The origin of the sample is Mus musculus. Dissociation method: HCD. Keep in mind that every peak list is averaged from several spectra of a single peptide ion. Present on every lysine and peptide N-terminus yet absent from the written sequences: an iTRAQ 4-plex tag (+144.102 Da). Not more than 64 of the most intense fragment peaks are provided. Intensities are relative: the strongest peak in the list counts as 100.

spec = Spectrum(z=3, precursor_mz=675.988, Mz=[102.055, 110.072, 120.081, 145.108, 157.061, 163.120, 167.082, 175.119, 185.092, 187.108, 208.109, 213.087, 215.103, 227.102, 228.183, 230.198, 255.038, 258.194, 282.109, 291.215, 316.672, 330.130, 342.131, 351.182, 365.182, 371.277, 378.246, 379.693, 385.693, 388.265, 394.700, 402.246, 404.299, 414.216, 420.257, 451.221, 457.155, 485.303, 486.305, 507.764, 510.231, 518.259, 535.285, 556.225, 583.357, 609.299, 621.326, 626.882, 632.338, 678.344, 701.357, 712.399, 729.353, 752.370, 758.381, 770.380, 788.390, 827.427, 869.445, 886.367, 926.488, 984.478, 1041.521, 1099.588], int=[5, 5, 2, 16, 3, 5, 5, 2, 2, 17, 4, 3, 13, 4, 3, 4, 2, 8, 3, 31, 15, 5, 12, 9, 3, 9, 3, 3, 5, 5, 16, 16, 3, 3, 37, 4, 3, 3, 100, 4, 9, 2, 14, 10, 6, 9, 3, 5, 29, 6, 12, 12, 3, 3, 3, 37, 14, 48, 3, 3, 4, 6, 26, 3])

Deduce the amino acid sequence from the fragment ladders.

Precursor (3+) at m/z 675.988: neutral mass 2024.942 Da.

y-ion series, C-terminus onward, starting at 19.018 (water plus a proton):
y1 291.215: +272.197 = K(+144.10)
y2 420.257: +129.042 = E
y3 535.285: +115.028 = D
y4 632.338: +97.053 = P
y(n) 886.367: +254.029 = a stretch that the mass alone does not identify
Difference between MH+ and the last y ion: 1139.58 = a stretch that the mass alone does not identify

b ladder, read from the N-terminal end, beginning with a proton (1.007):
b1 258.194: +257.187 = L/I with the terminal +144.10
b2 371.277: +113.083 = L/I
b3 486.305: +115.028 = D
b4 583.357: +97.052 = P
b5 712.399: +129.042 = E
b6 827.427: +115.028 = D
b7 926.488: +99.061 = V
b8 1041.521: +115.033 = D

Across the two ladders, b 1041.521 to the complement of y 886.367: 99.07 = V

So far the sequence reads LLDPEDVDV<gap 254.029>PDEK, with masses in place of the unread parts. L = Leu or Ile.

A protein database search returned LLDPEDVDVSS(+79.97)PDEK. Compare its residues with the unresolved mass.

254.029: SS(+79.97), 254.030 by calculation
The peptide's calculated mass is 2024.943 Da.

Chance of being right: 0.98
Peak identities: [(102.055, "Imm-E"), (145.108, "cleaved tag"), (185.092, "int(DP-CO)"), (187.108, "int(VS)"), (213.087, "int(DP)"), (215.103, "int(DV)"), (227.102, "int(PE)"), (230.198, "a1"), (255.038, "int(SS(+79.97))"), (258.194, "b1"), (291.215, "y1"), (316.672, "y4²⁺"), (330.130, "int(DVD)"), (342.131, "int(DPE)"), (351.182, "y5-H3PO4²⁺"), (371.277, "b2"), (394.700, "y6-H3PO4²⁺"), (402.246, "y2-H2O"), (420.257, "y2"), (457.155, "int(DPED)"), (486.305, "b3"), (518.259, "y3-NH3"), (535.285, "y3"), (556.225, "int(PEDVD)"), (583.357, "b4"), (632.338, "y4"), (701.357, "y5-H3PO4"), (712.399, "b5"), (788.390, "y6-H3PO4"), (827.427, "b6"), (886.367, "y6"), (926.488, "b7"), (1041.521, "b8")]